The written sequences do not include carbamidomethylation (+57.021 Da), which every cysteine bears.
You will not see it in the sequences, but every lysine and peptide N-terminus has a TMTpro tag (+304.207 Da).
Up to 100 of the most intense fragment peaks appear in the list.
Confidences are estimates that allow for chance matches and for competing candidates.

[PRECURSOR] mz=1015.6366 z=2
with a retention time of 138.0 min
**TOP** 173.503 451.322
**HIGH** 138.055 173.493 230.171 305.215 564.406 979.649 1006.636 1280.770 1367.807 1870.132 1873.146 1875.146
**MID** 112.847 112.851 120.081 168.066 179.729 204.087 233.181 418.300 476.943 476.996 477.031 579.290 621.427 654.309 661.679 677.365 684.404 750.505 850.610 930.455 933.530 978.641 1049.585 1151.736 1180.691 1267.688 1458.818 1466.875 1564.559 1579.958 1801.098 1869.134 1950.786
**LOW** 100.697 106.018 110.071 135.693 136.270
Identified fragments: 451.322 -> y1+ +K | 564.406 -> y2+ +L | 750.505 -> y4+ +SV | 1180.691 -> y8+ | 418.300 -> b1+ +L | 850.610 -> b2+ +K | 979.649 -> b3+ +E | 1151.736 -> b5+ +TA | 1280.770 -> b6+ +E | 1367.807 -> b7+ +S | 684.404 -> b7++ | 1466.875 -> b8+ +V | 1579.958 -> b9+ +L | 1006.636 -> p-H2O++ | 305.215 -> cleaved tag
Assignment: LKETAESVLK
Confidence in the match: secure, 99%
Other possibilities: none close
PTMs: only the fixed ones
Elemental formula: C73[13C]21H163N15[15N]6O26
Theoretical neutral mass: 2029.2605 Da
Precursor error: -0.9 ppm
Explained intensity: 39%
Cleavages seen: 8 of 9
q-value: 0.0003
Source protein: Heat shock 70 kDa protein 4 (Hspa4, Q61316)

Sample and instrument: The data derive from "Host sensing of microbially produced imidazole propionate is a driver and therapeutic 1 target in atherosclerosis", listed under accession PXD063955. The sample derives from Mus musculus. Protein digestion was performed with trypsin. Measured on Orbitrap Fusion (HCD).